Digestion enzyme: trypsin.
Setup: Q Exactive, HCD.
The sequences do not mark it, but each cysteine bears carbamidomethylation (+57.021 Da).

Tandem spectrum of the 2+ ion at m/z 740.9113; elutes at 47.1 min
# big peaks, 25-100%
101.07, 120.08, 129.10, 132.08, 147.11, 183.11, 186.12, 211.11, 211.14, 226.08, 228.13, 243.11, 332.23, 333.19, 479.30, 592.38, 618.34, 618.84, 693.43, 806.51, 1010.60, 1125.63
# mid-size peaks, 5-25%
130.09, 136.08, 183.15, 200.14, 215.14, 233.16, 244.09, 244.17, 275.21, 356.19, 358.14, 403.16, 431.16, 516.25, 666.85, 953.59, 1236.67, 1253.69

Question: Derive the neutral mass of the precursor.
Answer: 1479.808 Da, obtained as 2 × (m/z − 1.00728).

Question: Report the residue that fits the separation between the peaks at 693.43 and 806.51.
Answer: The interval measures 113.08 and matches leucine or isoleucine (L/I), residue mass 113.08.

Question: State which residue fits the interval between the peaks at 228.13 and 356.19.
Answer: Taking the difference yields 128.06, in agreement with glutamine (Q), residue mass 128.06.

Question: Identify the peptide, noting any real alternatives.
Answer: INQDGFLTLFGKK
Estimated probability: 0.99

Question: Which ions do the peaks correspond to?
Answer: 129.10 -> y1-H2O; 228.13 -> b2; 120.08 -> immonium F; 479.30 -> y4; 1010.60 -> y9; 1125.63 -> y10; 332.23 -> y3; 693.43 -> y6; 806.51 -> y7; 243.11 -> int. NQ; 101.07 -> immonium Q; 186.12 -> int. GK; 592.38 -> y5; 147.11 -> y1; 618.84 -> y11-NH3++; 333.19 -> int. FGK; 618.34 -> y11-H2O++; 211.11 -> b2-NH3; 358.14 -> int. NQD; 244.09 -> int. QD; 1236.67 -> y11-NH3; 200.14 -> a2; 1253.69 -> y11; 130.09 -> y1-NH3; 215.14 -> int. LT; 953.59 -> y8; 275.21 -> y2; 356.19 -> b3

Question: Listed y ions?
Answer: y1, y2, y3, y4, y5, y6, y7, y8, y9, y10 and y11.

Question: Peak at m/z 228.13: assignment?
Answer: The signal at m/z 228.13 corresponds to b2, namely the first 2 residues (IN), charge 1+.

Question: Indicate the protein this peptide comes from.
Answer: EF-hand domain-containing protein (BOX15_Mlig012703g3, A0A267H0I8), residues 103 to 115; the same sequence is also encoded elsewhere (other genes: 2).